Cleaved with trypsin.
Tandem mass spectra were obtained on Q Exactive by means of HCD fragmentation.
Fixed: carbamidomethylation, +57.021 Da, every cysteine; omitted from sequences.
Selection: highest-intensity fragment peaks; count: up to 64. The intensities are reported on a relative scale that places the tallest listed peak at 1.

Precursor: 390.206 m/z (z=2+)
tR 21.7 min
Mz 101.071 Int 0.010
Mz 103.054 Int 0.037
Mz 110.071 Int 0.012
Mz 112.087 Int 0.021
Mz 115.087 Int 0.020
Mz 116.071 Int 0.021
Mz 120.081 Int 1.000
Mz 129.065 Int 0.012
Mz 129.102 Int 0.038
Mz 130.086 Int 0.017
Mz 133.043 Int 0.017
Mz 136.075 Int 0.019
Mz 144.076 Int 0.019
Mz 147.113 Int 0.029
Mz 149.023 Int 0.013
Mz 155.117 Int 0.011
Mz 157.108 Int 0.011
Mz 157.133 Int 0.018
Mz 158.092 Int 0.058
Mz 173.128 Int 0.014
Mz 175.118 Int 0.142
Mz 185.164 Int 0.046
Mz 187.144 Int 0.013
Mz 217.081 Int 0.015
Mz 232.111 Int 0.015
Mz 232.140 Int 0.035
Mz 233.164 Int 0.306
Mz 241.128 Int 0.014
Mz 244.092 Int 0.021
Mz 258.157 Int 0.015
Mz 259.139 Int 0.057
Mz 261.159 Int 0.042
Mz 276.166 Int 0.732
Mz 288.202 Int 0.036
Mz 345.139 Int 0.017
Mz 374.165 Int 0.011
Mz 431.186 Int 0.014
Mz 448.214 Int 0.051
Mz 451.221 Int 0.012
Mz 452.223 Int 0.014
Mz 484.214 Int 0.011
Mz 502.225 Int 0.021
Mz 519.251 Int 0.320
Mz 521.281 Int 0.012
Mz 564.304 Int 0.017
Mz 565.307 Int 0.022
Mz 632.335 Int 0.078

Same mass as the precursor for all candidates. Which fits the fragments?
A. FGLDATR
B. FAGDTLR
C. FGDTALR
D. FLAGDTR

D; FLAGDTR. How many b and y ions match? 3 for A, 3 for B, 3 for C and 6 for D.

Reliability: firm, 99%
Peaks accounted for: AG-CO internal (101.07) | imm(R-NH3) (112.09) | imm(F) (120.08) | AG internal (129.07) | y1-H2O (157.11) | y1-NH3 (158.09) | y1 (175.12) | DT internal (217.08) | a2 (233.16) | AGD internal (244.09) | y2-H2O (258.16) | y2-NH3 (259.14) | b2 (261.16) | y2 (276.17) | AGDT internal (345.14) | y3-NH3 (374.17) | y4-NH3 (431.19) | y4 (448.21) | y5-NH3 (502.23) | y5 (519.25) | y6 (632.34)